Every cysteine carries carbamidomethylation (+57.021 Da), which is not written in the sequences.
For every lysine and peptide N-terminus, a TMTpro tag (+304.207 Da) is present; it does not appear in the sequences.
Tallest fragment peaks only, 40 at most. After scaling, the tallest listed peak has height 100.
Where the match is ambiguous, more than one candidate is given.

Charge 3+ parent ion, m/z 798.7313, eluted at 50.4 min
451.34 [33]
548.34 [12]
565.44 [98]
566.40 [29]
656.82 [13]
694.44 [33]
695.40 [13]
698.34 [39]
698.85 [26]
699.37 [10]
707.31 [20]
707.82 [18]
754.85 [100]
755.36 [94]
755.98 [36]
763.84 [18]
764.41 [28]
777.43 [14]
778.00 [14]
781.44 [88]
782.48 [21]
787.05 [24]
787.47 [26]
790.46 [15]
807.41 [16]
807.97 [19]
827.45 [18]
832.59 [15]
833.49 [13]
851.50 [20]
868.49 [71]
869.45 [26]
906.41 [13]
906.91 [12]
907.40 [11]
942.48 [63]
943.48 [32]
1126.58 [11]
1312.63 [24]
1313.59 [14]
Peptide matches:
1) YTEEDPSGETLSSENK (99%)
Mass error: -0.4 ppm; Explained intensity: 67%; Bonds covered: 10 of 15; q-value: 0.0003; Protein match: DNA excision repair protein ERCC-6-like (ERCC6L, Q2NKX8); Location: 1141-1156; Organism: Homo sapiens; Precursor neutral mass: 2393.172 Da; Stretches of unproven order: Y1-E4, P6-S7, G8-E9
Peak assignments:
* 451.34 = y1
* 548.34 = y2-NH3
* 565.44 = y2
* 566.40 = y2 13C
* 656.82 = b9++
* 694.44 = y3
* 695.40 = y3 13C
* 698.34 = b3 or b10-H2O++
* 707.31 = b10++
* 754.85 = b11-H2O++
* 763.84 = b11++
* 781.44 = y4
* 782.48 = y4 13C
* 807.41 = b12++
* 827.45 = b4
* 868.49 = y5
* 869.45 = y5 13C
* 906.41 = b14-H2O++
* 942.48 = b5
* 943.48 = b5 13C
* 1126.58 = b7
* 1312.63 = b9
* 1313.59 = b9 13C

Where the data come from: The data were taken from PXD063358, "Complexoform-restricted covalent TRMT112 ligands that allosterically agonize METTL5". The analysed material came from Homo sapiens. Sample conditions: strain: Ramos; material: cells; extract: streptavidin enrichment of probe-labelled proteins (protein-directed ABPP); method: TMT multiplex, MS3, Orbitrap; multiplexed conditions: DMSO or competitors FWG-1A, FWG-1B, FWG-2A, FWG-2B (50 µM, 3 h) followed by alkyne probes FWG-3A, FWG-3B, FWG-4A, FWG-4B (10 µM, 1 h); fraction: 03. Peptides were produced with trypsin as the protease. The method of fragmentation was CID. The fragment scans are low resolution (about ±0.5 m/z).